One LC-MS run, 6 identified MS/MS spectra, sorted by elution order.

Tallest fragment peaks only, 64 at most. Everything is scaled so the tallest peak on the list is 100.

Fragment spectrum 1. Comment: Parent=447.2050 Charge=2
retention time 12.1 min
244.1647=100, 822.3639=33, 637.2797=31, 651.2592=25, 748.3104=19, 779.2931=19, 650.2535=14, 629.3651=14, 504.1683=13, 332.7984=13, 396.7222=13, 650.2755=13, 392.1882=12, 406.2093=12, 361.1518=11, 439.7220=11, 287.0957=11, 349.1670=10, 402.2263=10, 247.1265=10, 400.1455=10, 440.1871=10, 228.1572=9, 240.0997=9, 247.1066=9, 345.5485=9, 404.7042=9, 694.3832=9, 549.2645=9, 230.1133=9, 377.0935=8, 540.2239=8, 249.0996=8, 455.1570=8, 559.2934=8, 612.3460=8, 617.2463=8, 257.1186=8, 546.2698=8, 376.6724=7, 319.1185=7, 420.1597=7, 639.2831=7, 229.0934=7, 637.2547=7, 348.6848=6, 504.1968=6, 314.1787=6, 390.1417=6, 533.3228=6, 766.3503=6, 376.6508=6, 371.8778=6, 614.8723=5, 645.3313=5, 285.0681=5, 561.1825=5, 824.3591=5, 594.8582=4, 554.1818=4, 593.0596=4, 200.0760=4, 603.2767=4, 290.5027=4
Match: AGQYDDPK
How sure: fairly confident, 90%
Other contenders: none close
Peak annotations:
| m/z | ion |
|---|---|
| 240.0997 | b3-NH3 |
| 244.1647 | y2 |
| 637.2797 | y5 |
| 650.2535 | b6 |
| 748.3104 | y6-NH3 |
| 822.3639 | y7 |

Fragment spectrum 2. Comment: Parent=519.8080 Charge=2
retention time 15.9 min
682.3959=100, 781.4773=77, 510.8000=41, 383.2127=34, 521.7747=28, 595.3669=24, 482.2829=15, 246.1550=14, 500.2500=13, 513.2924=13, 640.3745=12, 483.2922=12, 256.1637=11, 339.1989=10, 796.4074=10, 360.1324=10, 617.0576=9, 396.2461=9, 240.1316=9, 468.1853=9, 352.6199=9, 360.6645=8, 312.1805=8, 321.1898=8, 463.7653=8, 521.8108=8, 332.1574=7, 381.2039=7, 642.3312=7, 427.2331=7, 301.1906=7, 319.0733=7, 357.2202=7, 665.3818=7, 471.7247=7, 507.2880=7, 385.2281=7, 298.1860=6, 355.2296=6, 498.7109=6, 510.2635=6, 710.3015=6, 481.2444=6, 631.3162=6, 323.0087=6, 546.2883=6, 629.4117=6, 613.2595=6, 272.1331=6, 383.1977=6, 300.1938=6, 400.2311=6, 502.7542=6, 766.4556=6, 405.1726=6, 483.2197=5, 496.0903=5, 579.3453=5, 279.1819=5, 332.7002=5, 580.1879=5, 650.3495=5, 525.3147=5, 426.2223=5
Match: EKVSLVHAR
How sure: confident, 99%
Other contenders: none close
Peak annotations:
| m/z | ion |
|---|---|
| 240.1316 | b2-H2O |
| 246.1550 | y2 |
| 298.1860 | y5 2+ |
| 300.1938 | int(VSL) |
| 332.7002 | y6-H2O 2+ |
| 339.1989 | b3-H2O |
| 383.2127 | y3 |
| 482.2829 | y4 |
| 510.8000 | precursor-H2O 2+ |
| 595.3669 | y5 |
| 665.3818 | y6-NH3 |
| 682.3959 | y6 |
| 781.4773 | y7 |

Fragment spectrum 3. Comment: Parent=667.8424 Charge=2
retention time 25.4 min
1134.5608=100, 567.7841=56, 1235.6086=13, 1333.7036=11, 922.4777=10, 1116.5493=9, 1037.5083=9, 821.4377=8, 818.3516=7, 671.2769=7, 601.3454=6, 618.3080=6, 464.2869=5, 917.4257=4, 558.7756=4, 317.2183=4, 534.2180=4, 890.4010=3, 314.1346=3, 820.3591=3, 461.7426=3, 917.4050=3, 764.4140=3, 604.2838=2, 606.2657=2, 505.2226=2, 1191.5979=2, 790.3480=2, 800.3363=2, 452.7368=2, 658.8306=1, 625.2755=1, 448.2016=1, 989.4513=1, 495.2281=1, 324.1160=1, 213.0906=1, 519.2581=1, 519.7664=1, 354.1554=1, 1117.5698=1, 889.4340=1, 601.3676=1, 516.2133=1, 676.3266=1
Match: VTPDTGYHFVAK
How sure: confident, 99%
Other contenders: none close
Peak annotations:
| m/z | ion |
|---|---|
| 314.1346 | int(TPD) |
| 317.2183 | y3 |
| 448.2016 | int(YHF) |
| 452.7368 | y8-H2O 2+ |
| 461.7426 | y8 2+ |
| 464.2869 | y4 |
| 505.2226 | int(GYHF) |
| 519.2581 | y9 2+ |
| 534.2180 | int(PDTGY) |
| 558.7756 | y10-H2O 2+ |
| 567.7841 | y10 2+ |
| 601.3454 | y5 |
| 618.3080 | y11 2+ |
| 658.8306 | precursor-H2O 2+ |
| 671.2769 | int(PDTGYH) |
| 764.4140 | y6 |
| 821.4377 | y7 |
| 922.4777 | y8 |
| 1037.5083 | y9 |
| 1116.5493 | y10-H2O |
| 1134.5608 | y10 |
| 1235.6086 | y11 |

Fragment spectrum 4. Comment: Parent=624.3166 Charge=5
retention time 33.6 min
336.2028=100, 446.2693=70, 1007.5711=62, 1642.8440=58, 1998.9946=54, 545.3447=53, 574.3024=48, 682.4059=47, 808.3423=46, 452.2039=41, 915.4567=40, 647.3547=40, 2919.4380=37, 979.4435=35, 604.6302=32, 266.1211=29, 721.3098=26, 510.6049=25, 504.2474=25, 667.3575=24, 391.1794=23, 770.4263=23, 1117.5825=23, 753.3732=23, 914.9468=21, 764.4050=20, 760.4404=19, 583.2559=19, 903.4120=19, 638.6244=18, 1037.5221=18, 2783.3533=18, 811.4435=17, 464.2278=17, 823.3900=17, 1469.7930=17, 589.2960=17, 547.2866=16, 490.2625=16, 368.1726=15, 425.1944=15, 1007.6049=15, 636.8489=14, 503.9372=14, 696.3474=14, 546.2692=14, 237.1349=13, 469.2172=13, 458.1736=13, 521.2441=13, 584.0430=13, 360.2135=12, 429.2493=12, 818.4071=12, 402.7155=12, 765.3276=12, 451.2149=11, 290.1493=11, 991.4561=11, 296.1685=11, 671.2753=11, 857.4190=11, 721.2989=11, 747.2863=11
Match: VVHVMTHDSIGLGEDGPTHQPVEHVASLR
How sure: confident, 99%
Other contenders: none close
Peak annotations:
| m/z | ion |
|---|---|
| 336.2028 | b3 |
| 402.7155 | b7 2+ |
| 429.2493 | y4-NH3 |
| 446.2693 | y4 |
| 451.2149 | b8-H2O 2+ |
| 464.2278 | int(PTHQ) |
| 545.3447 | y5 |
| 636.8489 | y11 2+ |
| 667.3575 | b6 |
| 682.4059 | y6 |
| 764.4050 | y14 2+ |
| 811.4435 | y7 |
| 914.9468 | y17 2+ |
| 915.4567 | y17 2+ isotope |
| 1007.5711 | y9 |
| 1642.8440 | y15 |
| 1998.9946 | y19 |
| 2919.4380 | y27 |

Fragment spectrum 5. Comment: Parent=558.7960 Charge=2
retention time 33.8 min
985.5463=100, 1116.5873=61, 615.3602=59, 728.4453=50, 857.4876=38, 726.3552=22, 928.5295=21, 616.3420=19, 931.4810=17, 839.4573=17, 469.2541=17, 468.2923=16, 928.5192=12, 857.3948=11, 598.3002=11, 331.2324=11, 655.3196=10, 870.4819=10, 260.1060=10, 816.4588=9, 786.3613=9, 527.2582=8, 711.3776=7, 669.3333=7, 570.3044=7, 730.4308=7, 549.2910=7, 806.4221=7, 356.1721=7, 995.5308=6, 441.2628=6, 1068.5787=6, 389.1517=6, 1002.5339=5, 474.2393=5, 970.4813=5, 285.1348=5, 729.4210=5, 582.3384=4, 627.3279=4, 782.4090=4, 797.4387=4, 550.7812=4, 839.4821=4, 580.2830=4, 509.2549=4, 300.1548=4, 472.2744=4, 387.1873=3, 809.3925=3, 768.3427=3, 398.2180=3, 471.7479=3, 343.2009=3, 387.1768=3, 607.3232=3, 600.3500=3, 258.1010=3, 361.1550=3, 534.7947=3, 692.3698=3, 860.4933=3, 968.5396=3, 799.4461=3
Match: MGAEIFHALK
How sure: confident, 99%
Other contenders: none close
Peak annotations:
| m/z | ion |
|---|---|
| 260.1060 | b3 |
| 285.1348 | int(FH) |
| 331.2324 | y3 |
| 356.1721 | int(FHA) |
| 361.1550 | a4 |
| 389.1517 | b4 |
| 398.2180 | int(IFH) |
| 468.2923 | y4 |
| 469.2541 | int(IFHA) |
| 527.2582 | int(EIFH) |
| 615.3602 | y5 |
| 728.4453 | y6 |
| 768.3427 | b7-H2O |
| 786.3613 | b7 |
| 839.4821 | y7-H2O |
| 857.3948 | b8 |
| 857.4876 | y7 |
| 928.5295 | y8 |
| 970.4813 | b9 |
| 985.5463 | y9 |
| 1116.5873 | precursor |
Probable co-eluting peptide: LADSIEQALR, charge 2, m/z 558.30; its peaks: b3 300.1548, b4 387.1873, y5 616.3420, y6 729.4210, y7 816.4588, y8 931.4810

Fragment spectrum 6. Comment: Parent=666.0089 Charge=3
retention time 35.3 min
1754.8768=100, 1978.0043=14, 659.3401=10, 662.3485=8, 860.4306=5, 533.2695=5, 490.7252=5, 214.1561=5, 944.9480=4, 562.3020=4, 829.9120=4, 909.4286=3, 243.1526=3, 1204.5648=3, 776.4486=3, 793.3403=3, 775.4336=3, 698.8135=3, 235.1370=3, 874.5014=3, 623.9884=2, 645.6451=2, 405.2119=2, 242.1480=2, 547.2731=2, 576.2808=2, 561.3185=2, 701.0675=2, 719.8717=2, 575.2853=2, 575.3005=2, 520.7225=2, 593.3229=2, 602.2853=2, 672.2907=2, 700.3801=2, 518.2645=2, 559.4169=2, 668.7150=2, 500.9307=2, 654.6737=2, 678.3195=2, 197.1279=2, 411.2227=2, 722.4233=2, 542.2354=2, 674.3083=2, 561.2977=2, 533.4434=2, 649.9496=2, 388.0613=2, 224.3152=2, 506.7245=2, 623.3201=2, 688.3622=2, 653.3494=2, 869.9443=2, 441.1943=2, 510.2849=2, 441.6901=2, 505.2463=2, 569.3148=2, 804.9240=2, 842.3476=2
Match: QIPGYDHPDVVLTGVETR
How sure: fairly confident, 90%
Other contenders: none close
Peak annotations:
| m/z | ion |
|---|---|
| 214.1561 | a2 |
| 242.1480 | b2 |
| 405.2119 | y3 |
| 411.2227 | int(PDVV) |
| 561.2977 | y5 |
| 593.3229 | y11 2+ |
| 602.2853 | b11-H2O 2+ |
| 623.3201 | y17 3+ |
| 653.3494 | y12-NH3 2+ |
| 659.3401 | b12-NH3 2+ |
| 662.3485 | y6 |
| 674.3083 | b6 |
| 775.4336 | y7 |
| 874.5014 | y8 |
| 1204.5648 | b11-NH3 |
| 1754.8768 | y16 |

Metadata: This one is from Caulobacter vibrioides NA1000. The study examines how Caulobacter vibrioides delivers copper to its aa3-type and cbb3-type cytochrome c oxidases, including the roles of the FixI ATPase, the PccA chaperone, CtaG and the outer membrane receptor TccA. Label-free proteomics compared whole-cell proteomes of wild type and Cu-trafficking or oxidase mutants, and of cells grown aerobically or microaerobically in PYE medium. The digest was prepared with trypsin. The mass spectrometer was timsTOF Pro.